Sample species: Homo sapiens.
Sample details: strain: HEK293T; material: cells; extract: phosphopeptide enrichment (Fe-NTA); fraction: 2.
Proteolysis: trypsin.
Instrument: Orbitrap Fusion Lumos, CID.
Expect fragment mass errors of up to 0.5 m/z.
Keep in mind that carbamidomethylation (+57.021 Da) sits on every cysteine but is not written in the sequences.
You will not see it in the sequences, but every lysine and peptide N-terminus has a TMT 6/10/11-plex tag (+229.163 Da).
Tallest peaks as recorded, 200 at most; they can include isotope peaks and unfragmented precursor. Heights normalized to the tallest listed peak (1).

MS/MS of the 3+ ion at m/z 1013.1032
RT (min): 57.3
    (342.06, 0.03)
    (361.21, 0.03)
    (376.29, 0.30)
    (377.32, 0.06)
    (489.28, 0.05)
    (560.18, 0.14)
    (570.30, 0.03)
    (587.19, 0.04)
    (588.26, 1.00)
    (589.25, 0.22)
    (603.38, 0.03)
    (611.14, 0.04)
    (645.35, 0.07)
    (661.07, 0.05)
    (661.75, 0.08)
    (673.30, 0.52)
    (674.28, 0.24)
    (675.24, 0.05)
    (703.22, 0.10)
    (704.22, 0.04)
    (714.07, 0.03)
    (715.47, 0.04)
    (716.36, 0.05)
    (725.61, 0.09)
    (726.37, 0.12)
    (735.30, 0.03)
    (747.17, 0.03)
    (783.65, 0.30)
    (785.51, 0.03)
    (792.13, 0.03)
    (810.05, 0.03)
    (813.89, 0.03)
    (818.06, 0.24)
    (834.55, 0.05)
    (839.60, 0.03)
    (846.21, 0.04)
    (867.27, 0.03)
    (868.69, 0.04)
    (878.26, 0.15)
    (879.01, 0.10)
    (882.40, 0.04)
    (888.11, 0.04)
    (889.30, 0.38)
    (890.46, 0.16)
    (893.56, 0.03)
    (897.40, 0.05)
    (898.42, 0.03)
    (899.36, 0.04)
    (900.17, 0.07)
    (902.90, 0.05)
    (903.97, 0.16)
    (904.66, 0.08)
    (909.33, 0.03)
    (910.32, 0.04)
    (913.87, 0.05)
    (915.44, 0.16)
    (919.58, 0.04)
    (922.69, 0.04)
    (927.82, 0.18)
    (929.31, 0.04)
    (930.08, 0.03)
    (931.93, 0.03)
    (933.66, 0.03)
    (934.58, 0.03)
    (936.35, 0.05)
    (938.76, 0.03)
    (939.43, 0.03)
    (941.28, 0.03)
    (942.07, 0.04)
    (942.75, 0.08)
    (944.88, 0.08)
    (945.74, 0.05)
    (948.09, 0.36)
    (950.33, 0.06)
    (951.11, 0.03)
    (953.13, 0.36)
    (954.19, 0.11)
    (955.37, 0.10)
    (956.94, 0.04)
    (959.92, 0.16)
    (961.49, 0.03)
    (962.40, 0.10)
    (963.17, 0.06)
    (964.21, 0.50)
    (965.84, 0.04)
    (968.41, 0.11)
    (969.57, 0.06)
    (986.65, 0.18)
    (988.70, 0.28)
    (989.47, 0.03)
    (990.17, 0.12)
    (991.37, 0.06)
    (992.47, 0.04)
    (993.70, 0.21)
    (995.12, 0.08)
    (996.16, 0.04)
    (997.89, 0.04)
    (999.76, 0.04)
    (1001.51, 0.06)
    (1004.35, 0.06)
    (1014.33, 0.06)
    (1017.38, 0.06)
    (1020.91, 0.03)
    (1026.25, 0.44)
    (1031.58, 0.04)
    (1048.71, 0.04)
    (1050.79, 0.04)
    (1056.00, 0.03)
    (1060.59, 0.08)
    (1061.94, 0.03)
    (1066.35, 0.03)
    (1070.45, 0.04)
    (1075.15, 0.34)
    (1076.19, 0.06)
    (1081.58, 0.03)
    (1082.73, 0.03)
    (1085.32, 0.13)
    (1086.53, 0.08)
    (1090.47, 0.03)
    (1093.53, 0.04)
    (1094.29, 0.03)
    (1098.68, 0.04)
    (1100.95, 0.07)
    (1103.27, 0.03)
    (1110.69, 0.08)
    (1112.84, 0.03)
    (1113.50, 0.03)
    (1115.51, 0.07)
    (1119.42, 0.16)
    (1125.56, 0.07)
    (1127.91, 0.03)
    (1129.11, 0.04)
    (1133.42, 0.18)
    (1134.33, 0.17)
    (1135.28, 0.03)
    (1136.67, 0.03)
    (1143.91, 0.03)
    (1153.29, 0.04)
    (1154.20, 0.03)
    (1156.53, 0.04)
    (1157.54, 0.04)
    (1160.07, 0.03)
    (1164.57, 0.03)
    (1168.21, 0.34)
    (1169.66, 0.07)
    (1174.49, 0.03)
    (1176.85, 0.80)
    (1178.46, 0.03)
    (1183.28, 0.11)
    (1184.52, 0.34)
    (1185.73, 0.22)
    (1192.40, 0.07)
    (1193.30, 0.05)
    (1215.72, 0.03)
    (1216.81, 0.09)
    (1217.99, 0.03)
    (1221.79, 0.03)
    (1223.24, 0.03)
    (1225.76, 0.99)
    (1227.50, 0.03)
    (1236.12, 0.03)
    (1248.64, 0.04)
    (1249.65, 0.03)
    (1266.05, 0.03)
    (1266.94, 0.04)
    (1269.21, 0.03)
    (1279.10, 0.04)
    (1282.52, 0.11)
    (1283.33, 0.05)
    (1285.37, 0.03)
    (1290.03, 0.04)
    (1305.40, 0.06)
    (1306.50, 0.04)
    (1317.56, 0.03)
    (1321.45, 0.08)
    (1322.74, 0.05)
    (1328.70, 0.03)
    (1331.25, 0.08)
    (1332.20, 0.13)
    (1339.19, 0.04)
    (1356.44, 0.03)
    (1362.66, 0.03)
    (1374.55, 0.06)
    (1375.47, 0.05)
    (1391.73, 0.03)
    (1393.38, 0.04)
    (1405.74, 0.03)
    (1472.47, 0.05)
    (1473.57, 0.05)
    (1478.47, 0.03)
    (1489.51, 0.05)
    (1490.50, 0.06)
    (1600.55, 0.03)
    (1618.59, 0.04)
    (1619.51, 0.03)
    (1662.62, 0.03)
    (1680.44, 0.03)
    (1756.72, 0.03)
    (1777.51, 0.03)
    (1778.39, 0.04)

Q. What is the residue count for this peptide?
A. Number of residues: 23.

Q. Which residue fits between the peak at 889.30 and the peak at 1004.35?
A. Peak-to-peak difference 115.05; matches aspartate (D), residue mass 115.03.

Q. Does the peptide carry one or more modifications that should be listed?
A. Yes (phosphorylation on S13).

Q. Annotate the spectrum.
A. y_1 (376.29), y_3 (588.26), y_4 (703.22), y_6 (889.30), y_7 (1004.35), y_8 (1133.42), y_10 (1305.40), y_11 (1472.47), y_19^2 (1183.28), b_1 (361.21), b_2 (489.28), b_3 (560.18), b_4 (673.30), b_6 (899.36), b_9 (1184.52), b_10^2 (661.75), b_11^2 (725.61), b_12^2 (783.65), b_15^2 (953.13), b_17^2 (1075.15), b_19^2 (1168.21), b_20^2 (1225.76), b_22^2 (1331.25), y_3-18 (570.30), y_11-98 (1374.55), y_12-98 (1489.51), y_13-98 (1618.59), y_14-98^2 (878.26), b_13-98^2 (818.06), b_15-98^2 (903.97), b_17-98^2 (1026.25), b_19-98^2 (1119.42), b_20-98^2 (1176.85), b_22-98^2 (1282.52), y_15-98^2 or y_14^2 (927.82), b_16-98^2 or y_15-17^2 (968.41), y_18-98^2 or b_8 (1085.32), y_1 M+1 (377.32), y_3 M+1 (589.25), b_4 M+1 (674.28), y_4 M+1 (704.22), y_6 M+1 (890.46), y_10 M+1 (1306.50), y_11-98 M+1 (1375.47), y_11 M+1 (1473.57), y_13-98 M+1 (1619.51)

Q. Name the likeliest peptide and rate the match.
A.
1. MQAIPEDAVHEDS(+79.97)GDEDGEDPDK, 0.99